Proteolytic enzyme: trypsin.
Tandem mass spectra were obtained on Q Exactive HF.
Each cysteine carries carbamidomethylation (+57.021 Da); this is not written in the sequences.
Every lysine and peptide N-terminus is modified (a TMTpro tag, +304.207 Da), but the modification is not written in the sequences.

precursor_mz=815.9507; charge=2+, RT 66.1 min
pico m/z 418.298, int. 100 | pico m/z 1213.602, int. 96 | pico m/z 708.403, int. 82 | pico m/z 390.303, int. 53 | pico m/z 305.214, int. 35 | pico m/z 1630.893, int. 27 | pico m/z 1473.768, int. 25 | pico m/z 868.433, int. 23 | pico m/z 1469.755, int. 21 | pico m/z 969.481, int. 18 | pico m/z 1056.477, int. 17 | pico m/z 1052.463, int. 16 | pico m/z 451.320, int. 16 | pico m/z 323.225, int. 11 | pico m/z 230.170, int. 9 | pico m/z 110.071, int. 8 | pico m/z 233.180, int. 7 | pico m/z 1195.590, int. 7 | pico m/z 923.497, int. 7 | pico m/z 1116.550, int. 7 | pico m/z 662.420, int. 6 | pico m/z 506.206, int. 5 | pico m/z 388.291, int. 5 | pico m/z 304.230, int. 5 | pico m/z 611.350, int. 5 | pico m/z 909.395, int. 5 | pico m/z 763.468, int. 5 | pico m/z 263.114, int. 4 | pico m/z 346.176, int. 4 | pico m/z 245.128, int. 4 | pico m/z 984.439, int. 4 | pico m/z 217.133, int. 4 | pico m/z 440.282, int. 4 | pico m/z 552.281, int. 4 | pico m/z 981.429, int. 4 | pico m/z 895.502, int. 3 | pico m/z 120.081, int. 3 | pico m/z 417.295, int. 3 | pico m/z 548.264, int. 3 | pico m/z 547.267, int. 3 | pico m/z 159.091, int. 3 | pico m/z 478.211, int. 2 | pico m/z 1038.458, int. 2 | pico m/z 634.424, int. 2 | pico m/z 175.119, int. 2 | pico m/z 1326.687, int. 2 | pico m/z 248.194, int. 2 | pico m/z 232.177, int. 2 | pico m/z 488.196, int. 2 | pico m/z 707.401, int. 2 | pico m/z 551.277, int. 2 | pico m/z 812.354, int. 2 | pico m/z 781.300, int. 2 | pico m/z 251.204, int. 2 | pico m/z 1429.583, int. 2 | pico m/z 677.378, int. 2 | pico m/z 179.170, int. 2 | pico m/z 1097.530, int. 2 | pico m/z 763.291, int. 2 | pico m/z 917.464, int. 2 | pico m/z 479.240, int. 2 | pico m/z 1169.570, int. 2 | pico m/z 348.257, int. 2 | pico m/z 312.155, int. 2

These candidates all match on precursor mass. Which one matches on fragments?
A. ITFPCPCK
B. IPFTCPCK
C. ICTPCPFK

The answer is B. Matching b and y ions: 8 for A, 11 for B and 3 for C.

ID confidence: 99%
Fragment ions:
451.320 → y1
611.350 → y2
708.403 → y3
868.433 → y4
969.481 → y5
1116.550 → y6
1213.602 → y7
418.298 → b1
662.420 → b3
763.468 → b4
923.497 → b5
1195.590 → y7-H2O
390.303 → a1
634.424 → a3
895.502 → a5
1630.893 → p
217.133 → PF-CO internal
245.128 → PF internal
346.176 → PFT internal
506.206 → PFTC internal
763.291 → PFTCPC internal
120.081 → immonium F
305.214 → whole tag